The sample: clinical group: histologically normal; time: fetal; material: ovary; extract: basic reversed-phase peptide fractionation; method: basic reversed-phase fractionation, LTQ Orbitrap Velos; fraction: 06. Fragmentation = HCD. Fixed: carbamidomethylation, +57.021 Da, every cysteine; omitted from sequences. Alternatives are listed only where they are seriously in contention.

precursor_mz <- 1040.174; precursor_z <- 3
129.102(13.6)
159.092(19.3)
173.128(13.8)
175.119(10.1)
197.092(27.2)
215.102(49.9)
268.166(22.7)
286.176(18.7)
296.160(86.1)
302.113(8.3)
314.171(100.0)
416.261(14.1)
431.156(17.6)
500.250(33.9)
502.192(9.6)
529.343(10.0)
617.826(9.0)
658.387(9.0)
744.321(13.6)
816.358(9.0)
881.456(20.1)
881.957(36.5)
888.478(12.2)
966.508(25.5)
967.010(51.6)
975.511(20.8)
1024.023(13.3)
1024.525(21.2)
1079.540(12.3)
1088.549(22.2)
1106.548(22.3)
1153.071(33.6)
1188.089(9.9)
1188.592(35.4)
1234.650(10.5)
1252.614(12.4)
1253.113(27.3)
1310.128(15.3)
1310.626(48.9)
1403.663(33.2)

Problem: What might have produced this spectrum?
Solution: [+42.0106]-ATVWDEAEQDGIGEEVLKMSTEEIIQR
Posterior probability: 0.99

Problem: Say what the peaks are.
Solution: 314.171 b3 | 296.160 b3-H2O | 967.010 y17^2 M+1 | 215.102 b2 | 881.957 y15^2 M+1 | 500.250 b4 | 1253.113 y22^2 M+1 | 197.092 b2-H2O | 966.508 y17^2 | 1106.548 y9 | 1088.549 y9-H2O | 1024.525 y18^2 M+1 | 975.511 y8 | 881.456 y15^2 | 159.092 Imm-W | 286.176 a3 | 431.156 internal-WDE | 1310.128 y23^2 | 416.261 y3 | 744.321 b6 | 1024.023 y18^2 | 1252.614 y22^2 | 1079.540 y19-NH3^2 | 888.478 y7 | 1234.650 y10 | 175.119 y1 | 529.343 y4 | 1188.089 y21^2 | 502.192 internal-WDEA | 658.387 y5 | 617.826 y10^2 | 302.113 internal-WD

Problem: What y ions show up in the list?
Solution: y1, y3, y4, y5, y7, y8, y9, y10, y15, y17, y18, y21, y22 and y23.

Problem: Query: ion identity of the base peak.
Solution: The ion at m/z 314.171 is b3, corresponding to the first 3 residues (ATV), charge 1+.

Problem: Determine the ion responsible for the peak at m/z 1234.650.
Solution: The ion y10 gives the peak at m/z 1234.650; it corresponds to the last 10 residues (KMSTEEIIQR), charge 1+.